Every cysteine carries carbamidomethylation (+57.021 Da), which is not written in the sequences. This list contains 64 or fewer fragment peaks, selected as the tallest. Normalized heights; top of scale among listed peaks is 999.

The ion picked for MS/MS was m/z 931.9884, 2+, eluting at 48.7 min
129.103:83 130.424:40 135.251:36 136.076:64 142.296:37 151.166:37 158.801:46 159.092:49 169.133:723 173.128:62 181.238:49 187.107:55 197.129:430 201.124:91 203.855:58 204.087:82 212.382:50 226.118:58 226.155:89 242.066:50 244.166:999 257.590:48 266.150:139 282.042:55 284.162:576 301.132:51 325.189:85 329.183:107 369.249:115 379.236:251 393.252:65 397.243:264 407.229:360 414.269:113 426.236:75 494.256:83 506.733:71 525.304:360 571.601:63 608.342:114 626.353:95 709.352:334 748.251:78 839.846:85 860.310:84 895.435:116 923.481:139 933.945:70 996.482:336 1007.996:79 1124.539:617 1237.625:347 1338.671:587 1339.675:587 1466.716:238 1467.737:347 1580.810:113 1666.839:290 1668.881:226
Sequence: PVSLQTLQTWNTSYPK, firm, 99%
Explained intensity: 80%
Backbone bonds with an ion: 12 of 15
Source protein: Noelin (OLFM1, Q99784)
Precursor neutral mass: 1861.962 Da
Peaks accounted for: 129.103 y1-H2O, 136.076 imm(Y), 159.092 imm(W), 169.133 a2, 173.128 int SL-CO, 187.107 int VS, 197.129 b2, 201.124 int SL, 226.155 y2-H2O, 244.166 y2, 266.150 b3-H2O, 284.162 b3, 301.132 int WN, 329.183 int SLQ, 369.249 a4, 379.236 b4-H2O, 397.243 b4, 407.229 y3, 494.256 y4, 525.304 b5, 608.342 b6-H2O, 626.353 b6, 709.352 y6, 895.435 y7, 923.481 prec-NH3++, 996.482 y8, 1124.539 y9, 1237.625 y10, 1338.671 y11, 1339.675 y11 isotope, 1466.716 y12, 1666.839 y14

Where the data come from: This one is from Homo sapiens. For these spectra the fragmentation method was HCD.